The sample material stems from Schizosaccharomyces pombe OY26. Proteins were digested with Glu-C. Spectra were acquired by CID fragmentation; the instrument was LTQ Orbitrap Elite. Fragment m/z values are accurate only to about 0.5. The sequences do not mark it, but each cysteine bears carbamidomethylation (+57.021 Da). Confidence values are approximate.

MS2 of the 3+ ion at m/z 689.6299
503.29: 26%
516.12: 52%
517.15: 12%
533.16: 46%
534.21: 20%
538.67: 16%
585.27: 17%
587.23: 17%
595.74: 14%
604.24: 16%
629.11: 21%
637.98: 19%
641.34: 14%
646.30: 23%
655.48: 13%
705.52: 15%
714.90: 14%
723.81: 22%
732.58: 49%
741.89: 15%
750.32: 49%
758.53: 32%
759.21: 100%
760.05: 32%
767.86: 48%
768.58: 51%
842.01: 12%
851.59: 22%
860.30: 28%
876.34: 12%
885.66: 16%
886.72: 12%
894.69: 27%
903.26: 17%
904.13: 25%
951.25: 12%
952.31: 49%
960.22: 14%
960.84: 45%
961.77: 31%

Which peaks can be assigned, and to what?
533.16 is y5, 604.24 is y6 +A, 876.34 is b9, 503.29 is b10++ +E, 538.67 is b11++ +A, 595.74 is b12++ +N, 646.30 is b13++ +T, 732.58 is b15++ +AT, 767.86 is b16++ +A, 903.26 is b19++ +PSS, 960.84 is b20++ +N, 860.30 is b18++ or y9-NH3, 534.21 is y5 iso1

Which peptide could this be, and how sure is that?
SAKGSSDENEANTATAPSSNE
Match probability: 99%